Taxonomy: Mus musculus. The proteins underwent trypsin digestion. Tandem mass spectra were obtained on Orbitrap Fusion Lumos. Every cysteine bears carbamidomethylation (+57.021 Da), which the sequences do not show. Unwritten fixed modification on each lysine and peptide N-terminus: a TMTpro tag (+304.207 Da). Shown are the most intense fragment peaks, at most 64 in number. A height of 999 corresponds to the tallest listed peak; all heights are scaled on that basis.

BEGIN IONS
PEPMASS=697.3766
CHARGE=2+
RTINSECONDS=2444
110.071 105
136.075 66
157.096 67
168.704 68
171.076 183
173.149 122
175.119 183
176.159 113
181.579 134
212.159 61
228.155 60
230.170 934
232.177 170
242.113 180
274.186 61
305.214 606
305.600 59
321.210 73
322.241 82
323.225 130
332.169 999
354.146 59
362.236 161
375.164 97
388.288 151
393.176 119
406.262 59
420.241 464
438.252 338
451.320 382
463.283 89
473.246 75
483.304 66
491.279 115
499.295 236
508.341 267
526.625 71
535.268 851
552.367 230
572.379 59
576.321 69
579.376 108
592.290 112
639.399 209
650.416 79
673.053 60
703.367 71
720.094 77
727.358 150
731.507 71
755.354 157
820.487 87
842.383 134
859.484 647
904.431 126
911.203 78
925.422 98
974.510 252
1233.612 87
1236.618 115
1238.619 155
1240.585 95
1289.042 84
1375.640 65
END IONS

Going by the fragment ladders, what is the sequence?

With m/z 697.3766 and charge 2+, the precursor has a neutral mass of 1392.739 Da.

y-ion series, C-terminus onward, starting at 19.018 (water plus a proton):
y1 451.320: +432.302 = K(+304.21)
y2 552.367: +101.047 = T
y3 639.399: +87.032 = S
y5 859.484: +220.085 = a gap that could be G + Y
y6 974.510: +115.026 = D
From the last y ion to the whole peptide (MH+): 419.24 = D with the terminal +304.21

Take a proton (1.007) as the start and read the b series from the N-terminus:
b1 420.241: +419.234 = D with the terminal +304.21
b2 535.268: +115.027 = D
b3 592.290: +57.022 = G
b4 755.354: +163.064 = Y
b5 842.383: +87.029 = S
Last b ion to MH+ minus water: 533.35 = a gap that could be K(+304.21) + T

So the match is DDGYSTK, and its mass works out to 1392.738 Da.

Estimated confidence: 99%
Peak annotations: 136.08: Y immonium; 305.21: intact tag; 420.24: b1+; 451.32: y1+; 535.27: b2+; 552.37: y2+; 592.29: b3+; 639.40: y3+; 727.36: a4+; 755.35: b4+; 842.38: b5+; 859.48: y5+; 925.42: b6-H2O+; 974.51: y6+